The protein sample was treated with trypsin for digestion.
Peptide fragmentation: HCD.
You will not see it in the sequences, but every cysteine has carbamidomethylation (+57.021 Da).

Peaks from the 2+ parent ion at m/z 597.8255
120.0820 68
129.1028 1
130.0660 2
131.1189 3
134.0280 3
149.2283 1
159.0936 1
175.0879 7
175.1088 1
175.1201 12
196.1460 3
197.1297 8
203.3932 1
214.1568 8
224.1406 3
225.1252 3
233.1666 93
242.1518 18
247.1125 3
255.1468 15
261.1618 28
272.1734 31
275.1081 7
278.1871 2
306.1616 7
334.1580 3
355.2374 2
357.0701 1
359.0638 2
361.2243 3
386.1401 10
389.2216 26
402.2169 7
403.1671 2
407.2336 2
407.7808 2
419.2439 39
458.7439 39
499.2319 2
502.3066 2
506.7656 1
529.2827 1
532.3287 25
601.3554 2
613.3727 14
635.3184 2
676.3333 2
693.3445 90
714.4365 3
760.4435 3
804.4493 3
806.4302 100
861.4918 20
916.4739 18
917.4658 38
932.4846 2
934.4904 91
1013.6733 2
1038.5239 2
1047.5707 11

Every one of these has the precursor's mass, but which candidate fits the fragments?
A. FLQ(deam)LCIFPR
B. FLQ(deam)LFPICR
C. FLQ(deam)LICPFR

A, namely FLQ(deam)LCIFPR. Match counts for b and y ions: 7 for A, 4 for B and 5 for C.

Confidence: high, 99%
Explained peaks: Imm-F 120.0820, y1 175.1201, a2 233.1666, y2-NH3 255.1468, b2 261.1618, y2 272.1734, y3-NH3 402.2169, int(Q(deam)LC) 403.1671, y3 419.2439, y4 532.3287, y7-NH3 917.4658, y7 934.4904, y8 1047.5707